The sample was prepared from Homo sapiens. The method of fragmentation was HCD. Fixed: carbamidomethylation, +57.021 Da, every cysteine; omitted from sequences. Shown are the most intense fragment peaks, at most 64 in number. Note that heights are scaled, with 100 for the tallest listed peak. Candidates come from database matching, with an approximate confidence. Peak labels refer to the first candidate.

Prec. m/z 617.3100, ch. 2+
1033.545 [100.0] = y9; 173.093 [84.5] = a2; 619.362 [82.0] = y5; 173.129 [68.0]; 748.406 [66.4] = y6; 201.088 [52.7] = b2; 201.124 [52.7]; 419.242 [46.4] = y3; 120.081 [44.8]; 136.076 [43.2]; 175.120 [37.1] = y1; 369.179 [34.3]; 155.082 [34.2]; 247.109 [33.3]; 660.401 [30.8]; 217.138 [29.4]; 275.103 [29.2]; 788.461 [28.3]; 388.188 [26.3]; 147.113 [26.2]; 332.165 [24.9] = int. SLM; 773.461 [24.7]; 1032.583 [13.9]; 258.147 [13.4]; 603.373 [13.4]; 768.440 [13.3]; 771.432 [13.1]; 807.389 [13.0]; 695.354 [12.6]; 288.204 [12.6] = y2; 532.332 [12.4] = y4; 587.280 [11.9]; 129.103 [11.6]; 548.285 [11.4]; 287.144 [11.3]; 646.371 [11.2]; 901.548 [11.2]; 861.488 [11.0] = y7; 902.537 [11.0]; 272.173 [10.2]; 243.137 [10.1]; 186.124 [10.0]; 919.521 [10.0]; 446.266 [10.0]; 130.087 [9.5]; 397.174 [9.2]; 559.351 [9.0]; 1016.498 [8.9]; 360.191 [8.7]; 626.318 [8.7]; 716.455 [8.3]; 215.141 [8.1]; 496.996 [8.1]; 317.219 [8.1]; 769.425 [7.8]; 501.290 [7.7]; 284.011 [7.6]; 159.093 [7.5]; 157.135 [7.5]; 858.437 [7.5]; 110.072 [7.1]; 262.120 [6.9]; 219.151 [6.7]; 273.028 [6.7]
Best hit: AEN[Deamidated]GLESLMLR (prob. 0.99)
Mods: deamidation on N3
Elemental formula: C51H88N14O19S
Calculated mass: 1232.6071 Da
Intensity explained: 37%
Bonds covered: 8 of 10
From protein: Carboxypeptidase D (CPD, O75976)